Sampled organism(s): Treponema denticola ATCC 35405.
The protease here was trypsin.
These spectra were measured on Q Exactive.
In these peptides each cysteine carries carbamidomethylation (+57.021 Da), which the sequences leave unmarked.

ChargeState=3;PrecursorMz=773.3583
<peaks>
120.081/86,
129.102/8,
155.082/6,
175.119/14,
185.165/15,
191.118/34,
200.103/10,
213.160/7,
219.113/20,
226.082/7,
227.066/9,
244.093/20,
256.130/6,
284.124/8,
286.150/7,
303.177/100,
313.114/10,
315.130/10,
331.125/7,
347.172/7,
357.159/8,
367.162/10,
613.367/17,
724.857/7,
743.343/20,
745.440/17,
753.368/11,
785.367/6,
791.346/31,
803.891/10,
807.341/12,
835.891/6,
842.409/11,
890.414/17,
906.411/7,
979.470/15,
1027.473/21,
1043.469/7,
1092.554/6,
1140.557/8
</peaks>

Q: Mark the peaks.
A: 175.119 y1+, 303.177 y2+, 791.346 y7+, 890.414 y8+, 1027.473 y9+, 1140.557 y10+, 785.367 y14++, 835.891 y15++, 219.113 b2+, 347.172 b3+, 286.150 y2-NH3+, 753.368 y14-CH4SO++, 803.891 y15-CH4SO++, 191.118 a2+, 155.082 int. GP, 200.103 int. AQ, 244.093 int. QD, 256.130 int. TGP, 313.114 int. QDS-H2O, 315.130 int. AQD, 331.125 int. QDS, 120.081 Imm-F

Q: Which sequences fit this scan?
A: FAQDSVTGPM[+15.9949]QLHVGANMDQR
Confidence in the match: very high

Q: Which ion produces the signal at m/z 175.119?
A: Ion y1+ is the peak at m/z 175.119: the last residue (R), charge 1+.

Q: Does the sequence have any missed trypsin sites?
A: Missed sites: 0.